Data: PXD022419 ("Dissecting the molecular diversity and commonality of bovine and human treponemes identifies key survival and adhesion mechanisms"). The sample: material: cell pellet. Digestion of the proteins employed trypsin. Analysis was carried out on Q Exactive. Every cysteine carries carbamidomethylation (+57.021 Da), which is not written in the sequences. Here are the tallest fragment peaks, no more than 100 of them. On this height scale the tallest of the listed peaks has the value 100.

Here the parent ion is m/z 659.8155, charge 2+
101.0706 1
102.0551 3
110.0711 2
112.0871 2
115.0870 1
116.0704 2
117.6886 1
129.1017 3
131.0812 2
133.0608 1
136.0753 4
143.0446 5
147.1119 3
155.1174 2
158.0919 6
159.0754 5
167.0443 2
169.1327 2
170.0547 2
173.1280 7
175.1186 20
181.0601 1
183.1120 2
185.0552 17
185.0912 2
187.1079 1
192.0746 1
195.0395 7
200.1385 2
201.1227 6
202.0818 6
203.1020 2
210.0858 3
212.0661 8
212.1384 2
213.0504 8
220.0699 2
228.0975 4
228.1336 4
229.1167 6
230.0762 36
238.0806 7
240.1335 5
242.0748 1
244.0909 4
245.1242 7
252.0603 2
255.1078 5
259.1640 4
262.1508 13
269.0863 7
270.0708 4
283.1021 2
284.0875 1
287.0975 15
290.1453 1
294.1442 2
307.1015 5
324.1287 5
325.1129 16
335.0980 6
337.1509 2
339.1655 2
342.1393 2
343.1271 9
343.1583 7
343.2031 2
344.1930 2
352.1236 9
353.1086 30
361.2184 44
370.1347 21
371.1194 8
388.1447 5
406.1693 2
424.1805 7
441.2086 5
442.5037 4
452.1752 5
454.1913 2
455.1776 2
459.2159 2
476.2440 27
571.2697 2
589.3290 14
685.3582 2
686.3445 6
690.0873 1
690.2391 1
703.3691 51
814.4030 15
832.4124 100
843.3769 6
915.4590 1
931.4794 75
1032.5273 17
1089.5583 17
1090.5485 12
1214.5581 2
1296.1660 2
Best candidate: DNGTVENIDVSR (0.99)
Elemental formula: C52H87N17O23
Bond coverage: 10 of 11
Order not shown by the fragments: D1-N2
Fragment matches: 175.1186 y1, 262.1508 y2, 361.2184 y3, 476.2440 y4, 589.3290 y5, 703.3691 y6, 832.4124 y7, 931.4794 y8, 1032.5273 y9, 1089.5583 y10, 230.0762 b2, 287.0975 b3, 388.1447 b4, 843.3769 b8, 158.0919 y1-NH3, 245.1242 y2-NH3, 344.1930 y3-NH3, 459.2159 y4-NH3, 685.3582 y6-H2O, 686.3445 y6-NH3, 814.4030 y7-H2O, 212.0661 b2-H2O, 213.0504 b2-NH3, 269.0863 b3-H2O, 270.0708 b3-NH3, 370.1347 b4-H2O, 371.1194 b4-NH3, 202.0818 a2, 131.0812 internal GT-CO, 159.0754 internal GT, 173.1280 internal TV-CO, 183.1120 internal TV-H2O, 187.1079 internal VS, 200.1385 internal NI-CO, 201.1227 internal TV, 228.1336 internal NI, 229.1167 internal VE, 244.0909 internal EN, 343.1583 internal VEN, 102.0551 immonium E, 112.0871 immonium R-NH3